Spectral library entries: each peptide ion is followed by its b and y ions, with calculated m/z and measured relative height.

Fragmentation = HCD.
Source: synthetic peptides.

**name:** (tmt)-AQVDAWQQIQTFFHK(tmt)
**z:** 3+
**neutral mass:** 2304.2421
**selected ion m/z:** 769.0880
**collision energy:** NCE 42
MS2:
257.171/34.01 [y2++]; 301.207/18.99 [b1+]; 330.705/7.00 [y3++]; 376.276/89.99 [y1+];
404.239/3.00 [y4++]; 429.266/36.01 [b2+]; 454.763/2.00 [y5++]; 513.335/60.01 [y2+];
528.334/17.00 [b3+]; 643.361/87.99 [b4+]; 660.403/25.00 [y3+]; 714.398/100.00 [b5+];
807.471/11.00 [y4+]; 900.478/27.00 [b6+]; 908.519/11.00 [y5+]; 1028.536/16.00 [b7+];
1036.578/5.00 [y6+]; 1149.662/2.00 [y7+]; 1156.595/7.00 [b8+]; 1269.679/1.00 [b9+]

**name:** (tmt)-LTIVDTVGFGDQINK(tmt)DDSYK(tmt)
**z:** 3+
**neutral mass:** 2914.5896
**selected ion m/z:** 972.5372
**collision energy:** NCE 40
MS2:
343.254/81.01 [b1+]; 376.276/52.98 [y1+]; 444.302/100.00 [b2+]; 557.386/60.99 [b3+];
607.345/3.00 [y6++]; 626.371/72.02 [y3+]; 656.454/33.01 [b4+]; 664.367/6.00 [y7++];
720.909/3.00 [y8++]; 741.398/28.00 [y4+]; 771.481/83.01 [b5+]; 784.938/11.00 [y9++];
856.425/16.00 [y5+]; 872.529/26.00 [b6+]; 944.496/3.00 [y12++]; 971.597/10.00 [b7+];
1028.619/16.00 [b8+]; 1030.593/6.00 [b15++]; 1175.687/6.00 [b9+]; 1213.683/5.00 [y6+];
1327.726/10.00 [y7+]; 1347.736/7.00 [b11+]; 1440.810/4.00 [y8+]

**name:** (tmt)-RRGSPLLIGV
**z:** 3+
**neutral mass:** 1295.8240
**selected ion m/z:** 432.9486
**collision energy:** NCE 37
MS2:
118.086/20.00 [y1+]; 175.108/32.01 [y2+]; 271.690/1.00 [b2++]; 288.192/2.00 [y3+];
300.201/1.00 [b3++]; 343.717/3.00 [b4++]; 392.243/10.00 [b5++]; 448.785/100.00 [b6++];
505.327/77.00 [b7++]; 561.869/6.00 [b8++]; 590.380/7.00 [b9++]; 783.479/1.00 [b5+];
896.563/5.00 [b6+]; 1009.647/4.00 [b7+]

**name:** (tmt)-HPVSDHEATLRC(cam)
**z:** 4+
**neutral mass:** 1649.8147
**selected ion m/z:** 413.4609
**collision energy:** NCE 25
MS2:
179.048/22.00 [y1+]; 184.118/14.00 [b1++]; 275.144/10.00 [y4++]; 301.494/27.00 [b6+++];
335.150/36.01 [y2+]; 344.508/73.00 [b7+++]; 367.229/83.01 [b1+]; 368.187/16.00 [b8+++];
383.208/56.01 [b5++]; 428.872/60.99 [y11+++]; 443.714/20.00 [y7++]; 448.234/72.02 [y3+];
451.738/43.99 [b6++]; 516.259/10.00 [b7++]; 544.743/35.01 [y9++]; 549.281/100.00 [y4+];
594.277/15.00 [y10++]; 620.318/79.00 [y5+]; 642.804/13.00 [y11++]; 749.361/30.00 [y6+];
765.409/16.00 [b5+]

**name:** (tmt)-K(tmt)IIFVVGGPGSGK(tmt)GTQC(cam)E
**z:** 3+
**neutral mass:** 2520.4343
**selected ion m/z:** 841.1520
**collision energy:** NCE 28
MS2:
294.218/2.00 [b1++]; 308.091/16.00 [y2+]; 350.760/6.00 [b2++]; 407.302/22.00 [b3++];
436.150/4.00 [y3+]; 480.836/42.99 [b4++]; 504.753/2.00 [y7++]; 530.370/89.01 [b5++];
548.269/5.00 [y8++]; 579.904/100.00 [b6++]; 587.428/4.00 [b1+]; 594.219/2.00 [y5+];
608.415/43.99 [b7++]; 625.306/64.01 [y10++]; 636.926/66.99 [b8++]; 653.817/36.01 [y11++];
682.327/22.00 [y12++]; 700.512/3.00 [b2+]; 713.963/11.00 [b10++]; 731.862/10.00 [y13++];
757.479/13.00 [b11++]; 781.396/2.00 [y14++]; 785.990/3.00 [b12++]; 813.596/5.00 [b3+];
854.930/1.00 [y15++]; 951.477/4.00 [y6+]; 960.665/7.00 [b4+]; 964.619/9.00 [b13++];
993.129/2.00 [b14++]; 1008.498/13.00 [y7+]; 1043.653/5.00 [b15++]; 1059.733/14.00 [b5+];
1095.530/6.00 [y8+]; 1107.682/7.00 [b16++]; 1152.552/6.00 [y9+]; 1158.802/16.00 [b6+];
1215.823/11.00 [b7+]; 1249.604/18.99 [y10+]; 1272.844/14.00 [b8+]; 1306.626/9.00 [y11+];
1363.647/26.00 [y12+]; 1462.716/7.00 [y13+]; 1561.784/2.00 [y14+]

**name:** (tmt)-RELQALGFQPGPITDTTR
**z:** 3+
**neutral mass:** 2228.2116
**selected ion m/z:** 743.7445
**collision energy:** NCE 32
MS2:
175.119/4.00 [y1+]; 258.161/1.00 [b2++]; 276.167/1.00 [y2+]; 377.214/14.00 [y3+];
378.732/4.00 [b4++]; 402.217/12.00 [y7++]; 414.250/8.00 [b5++]; 430.727/3.00 [y8++];
470.793/12.00 [b6++]; 479.254/31.01 [y9++]; 492.241/3.00 [y4+]; 499.303/21.00 [b7++];
572.837/28.00 [b8++]; 593.289/12.00 [y5+]; 636.867/100.00 [b9++]; 685.393/3.00 [b10++];
706.373/3.00 [y6+]; 713.904/9.00 [b11++]; 756.457/2.00 [b4+]; 803.426/11.00 [y7+];
818.972/2.00 [b13++]; 827.494/3.00 [b5+]; 860.447/13.00 [y8+]; 927.010/4.00 [b15++];
940.578/3.00 [b6+]; 957.500/60.01 [y9+]; 997.599/5.00 [b7+]; 1085.559/2.00 [y10+];
1144.668/7.00 [b8+]; 1272.726/9.00 [b9+]; 1289.648/2.00 [y12+]